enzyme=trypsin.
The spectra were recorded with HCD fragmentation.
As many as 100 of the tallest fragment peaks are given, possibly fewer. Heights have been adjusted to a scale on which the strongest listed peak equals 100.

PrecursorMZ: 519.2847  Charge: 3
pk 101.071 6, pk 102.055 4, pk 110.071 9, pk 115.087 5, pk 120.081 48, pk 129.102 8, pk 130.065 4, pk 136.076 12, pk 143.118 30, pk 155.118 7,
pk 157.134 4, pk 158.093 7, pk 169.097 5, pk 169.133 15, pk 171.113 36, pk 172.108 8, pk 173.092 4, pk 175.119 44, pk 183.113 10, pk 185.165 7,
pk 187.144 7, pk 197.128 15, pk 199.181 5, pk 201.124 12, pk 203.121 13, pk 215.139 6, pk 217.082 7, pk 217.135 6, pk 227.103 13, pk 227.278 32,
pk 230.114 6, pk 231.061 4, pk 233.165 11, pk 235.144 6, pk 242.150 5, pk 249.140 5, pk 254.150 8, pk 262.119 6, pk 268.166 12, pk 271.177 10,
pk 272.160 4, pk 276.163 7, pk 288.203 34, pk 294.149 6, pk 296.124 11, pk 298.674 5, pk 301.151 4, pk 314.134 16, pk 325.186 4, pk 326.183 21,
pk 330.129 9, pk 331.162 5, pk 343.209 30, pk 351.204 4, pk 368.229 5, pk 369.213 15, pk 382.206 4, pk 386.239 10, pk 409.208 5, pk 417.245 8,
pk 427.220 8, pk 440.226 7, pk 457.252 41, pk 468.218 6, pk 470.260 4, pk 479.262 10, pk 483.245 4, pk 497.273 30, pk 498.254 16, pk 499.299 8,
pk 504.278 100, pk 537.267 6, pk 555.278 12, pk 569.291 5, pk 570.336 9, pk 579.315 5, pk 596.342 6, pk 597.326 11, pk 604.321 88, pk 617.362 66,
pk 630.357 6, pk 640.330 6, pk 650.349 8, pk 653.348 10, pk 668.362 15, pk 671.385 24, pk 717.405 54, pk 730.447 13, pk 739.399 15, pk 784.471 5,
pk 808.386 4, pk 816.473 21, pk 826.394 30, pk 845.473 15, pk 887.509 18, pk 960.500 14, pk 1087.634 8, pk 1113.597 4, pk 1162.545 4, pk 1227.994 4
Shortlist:
1) PVATQVDDLLSEIR: 99%
Molecular formula: C67H114N18O24; Calculated monoisotopic mass: 1554.8253 Da; Explained intensity: 35%; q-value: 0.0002
What each peak is:
* 504.28 = y4
* 617.36 = y5
* 175.12 = y1
* 288.20 = y2
* 497.27 = b5
* 826.39 = b8
* 169.13 = a2
* 197.13 = b2
* 845.47 = y7
* 369.21 = b4
* 960.50 = y8
* 730.45 = y6
* 268.17 = b3
* 479.26 = b5-H2O
* 271.18 = y2-NH3
* 330.13 = internal-VDD
* 254.15 = internal-VAT-H2O
* 417.25 = y3
* 158.09 = y1-NH3
* 101.07 = imm(Q)
* 596.34 = b6
* 579.32 = b6-NH3
* 301.15 = internal-ATQ
* 272.16 = internal-VAT
* 102.06 = imm(E)
* 808.39 = b8-H2O
* 351.20 = b4-H2O